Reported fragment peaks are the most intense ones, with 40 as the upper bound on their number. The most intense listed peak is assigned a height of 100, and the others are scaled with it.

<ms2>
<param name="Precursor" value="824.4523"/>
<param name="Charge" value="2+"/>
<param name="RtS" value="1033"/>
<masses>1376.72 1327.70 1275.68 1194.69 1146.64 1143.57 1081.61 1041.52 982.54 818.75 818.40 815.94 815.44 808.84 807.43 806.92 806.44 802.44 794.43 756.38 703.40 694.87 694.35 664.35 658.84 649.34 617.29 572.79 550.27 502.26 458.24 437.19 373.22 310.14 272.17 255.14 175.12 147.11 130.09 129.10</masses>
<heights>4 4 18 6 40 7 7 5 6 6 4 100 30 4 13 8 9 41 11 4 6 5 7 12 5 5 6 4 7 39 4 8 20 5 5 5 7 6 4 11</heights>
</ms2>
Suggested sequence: NQGHLVLIRDETPR
How sure: almost certain
Not ruled out: none
Chemical formula: C70H118N24O22
Monoisotopic mass: 1646.8853 Da
Error: +2.9 ppm
Share of listed intensity explained: 64%
Bonds covered: 9 of 13
From protein: histidine kinase (Amuc_0311, B2UMU7)
Protein positions: 123-136
Species: Akkermansia muciniphila
Explained peaks: {"815.94": "prec-NH3²⁺", "1146.64": "b10", "502.26": "y4", "815.44": "prec-H2O²⁺", "373.22": "y3", "1275.68": "b11", "437.19": "b4", "550.27": "b5", "1081.61": "y9-NH3", "175.12": "y1", "1194.69": "y10-NH3", "982.54": "y8-NH3", "617.29": "y5", "703.40": "y12²⁺", "649.34": "b6", "272.17": "y2", "255.14": "y2-NH3", "1376.72": "b12"}

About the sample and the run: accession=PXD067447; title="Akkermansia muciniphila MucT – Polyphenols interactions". The biological source of the sample is Akkermansia muciniphila ATCC BAA-835. Conditions of this sample: strain: MucT (ATCC BAA-835); material: cells; medium: basal medium; treatment: vehicle control; time: 12 h. Protease used: trypsin. Which instrument and fragmentation? Orbitrap Exploris 480 and HCD.